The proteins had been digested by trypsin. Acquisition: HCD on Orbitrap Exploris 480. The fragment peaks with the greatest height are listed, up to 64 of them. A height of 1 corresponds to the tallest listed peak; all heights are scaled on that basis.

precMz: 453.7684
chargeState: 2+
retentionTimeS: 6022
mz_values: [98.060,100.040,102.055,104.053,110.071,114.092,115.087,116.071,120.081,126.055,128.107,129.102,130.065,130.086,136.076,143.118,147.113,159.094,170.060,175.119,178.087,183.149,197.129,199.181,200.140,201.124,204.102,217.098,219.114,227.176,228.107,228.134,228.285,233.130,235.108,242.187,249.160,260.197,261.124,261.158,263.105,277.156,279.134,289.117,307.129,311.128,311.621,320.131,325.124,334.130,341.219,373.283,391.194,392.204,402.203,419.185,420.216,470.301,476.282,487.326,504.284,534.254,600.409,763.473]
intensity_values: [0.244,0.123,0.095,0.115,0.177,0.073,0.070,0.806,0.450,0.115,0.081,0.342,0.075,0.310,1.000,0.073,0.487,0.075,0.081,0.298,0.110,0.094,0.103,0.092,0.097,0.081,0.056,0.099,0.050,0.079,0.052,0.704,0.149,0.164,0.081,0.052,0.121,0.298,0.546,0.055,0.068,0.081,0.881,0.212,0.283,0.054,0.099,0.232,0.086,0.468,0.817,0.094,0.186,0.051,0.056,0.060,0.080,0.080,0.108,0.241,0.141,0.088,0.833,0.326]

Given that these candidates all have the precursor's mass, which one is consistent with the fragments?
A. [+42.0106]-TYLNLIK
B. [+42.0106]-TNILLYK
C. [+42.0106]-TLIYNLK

Best fit: A
Ion matches (b and y): 9 for A, 2 for B and 3 for C.

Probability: 0.85
Explained peaks: a(1) (116.07), y(1)-H2O (129.10), y(1)-NH3 (130.09), immonium Y (136.08), y(1) (147.11), int LI-CO (199.18), int LN-CO (200.14), int LI (227.18), int LN (228.13), y(2)-H2O (242.19), int YL-CO (249.16), y(2) (260.20), int YL (277.16), a(2) (279.13), b(2)-H2O (289.12), b(2) (307.13), int LNL (341.22), y(3) (373.28), b(3)-H2O (402.20), b(3) (420.22), y(4)-NH3 (470.30), y(4) (487.33), int YLNL (504.28), b(4) (534.25), y(5) (600.41), y(6) (763.47)